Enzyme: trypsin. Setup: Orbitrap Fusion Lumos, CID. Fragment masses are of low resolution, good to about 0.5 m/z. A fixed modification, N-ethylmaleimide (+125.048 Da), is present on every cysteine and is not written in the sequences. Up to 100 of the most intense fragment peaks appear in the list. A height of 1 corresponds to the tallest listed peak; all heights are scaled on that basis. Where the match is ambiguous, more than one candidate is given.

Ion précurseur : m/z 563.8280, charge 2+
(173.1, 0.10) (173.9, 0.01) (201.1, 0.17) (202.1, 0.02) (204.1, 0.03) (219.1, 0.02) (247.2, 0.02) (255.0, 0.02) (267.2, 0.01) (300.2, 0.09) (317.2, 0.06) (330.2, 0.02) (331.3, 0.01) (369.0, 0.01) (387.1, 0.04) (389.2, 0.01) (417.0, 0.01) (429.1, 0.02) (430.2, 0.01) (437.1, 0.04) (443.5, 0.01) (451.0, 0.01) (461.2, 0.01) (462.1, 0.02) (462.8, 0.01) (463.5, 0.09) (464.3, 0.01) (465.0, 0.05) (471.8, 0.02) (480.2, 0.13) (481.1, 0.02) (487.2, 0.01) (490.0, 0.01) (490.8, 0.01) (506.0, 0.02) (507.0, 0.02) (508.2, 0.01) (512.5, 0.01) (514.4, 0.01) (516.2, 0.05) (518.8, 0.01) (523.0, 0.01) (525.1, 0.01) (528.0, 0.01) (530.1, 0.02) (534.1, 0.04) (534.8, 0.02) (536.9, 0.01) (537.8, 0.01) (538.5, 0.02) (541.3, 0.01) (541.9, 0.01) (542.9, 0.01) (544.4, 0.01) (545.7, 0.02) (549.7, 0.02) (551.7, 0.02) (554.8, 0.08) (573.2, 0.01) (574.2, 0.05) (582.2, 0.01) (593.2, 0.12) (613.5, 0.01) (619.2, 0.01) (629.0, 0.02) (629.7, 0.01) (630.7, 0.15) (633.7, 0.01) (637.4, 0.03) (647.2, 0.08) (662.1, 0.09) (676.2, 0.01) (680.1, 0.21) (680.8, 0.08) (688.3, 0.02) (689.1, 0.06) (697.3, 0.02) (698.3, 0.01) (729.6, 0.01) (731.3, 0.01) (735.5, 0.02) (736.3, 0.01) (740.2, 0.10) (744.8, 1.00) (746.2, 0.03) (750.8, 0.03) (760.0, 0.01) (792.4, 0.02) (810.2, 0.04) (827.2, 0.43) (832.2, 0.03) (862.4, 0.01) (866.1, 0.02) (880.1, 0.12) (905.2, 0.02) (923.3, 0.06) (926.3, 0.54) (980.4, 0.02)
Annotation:
* 204.1 = y2
* 480.2 = y4
* 593.2 = y5
* 740.2 = y6
* 827.2 = y7
* 926.3 = y8
* 463.5 = y8++
* 201.1 = b2
* 300.2 = b3
* 387.1 = b4
* 534.1 = b5
* 647.2 = b6
* 923.3 = b8
* 980.4 = b9
* 516.2 = b5-H2O
* 905.2 = b8-H2O
* 173.1 = a2
* 554.8 = precursor-H2O++
* 481.1 = y4 13C
Rank 1: SLVSFIYIGK, very high
Modifications: none; Elemental formula: C55H87N11O14; Precursor error: -1.7 ppm; Intensity explained: 42%; Cleavages seen: 7 of 9; Order taken from the database: S1-L2, Y7-I8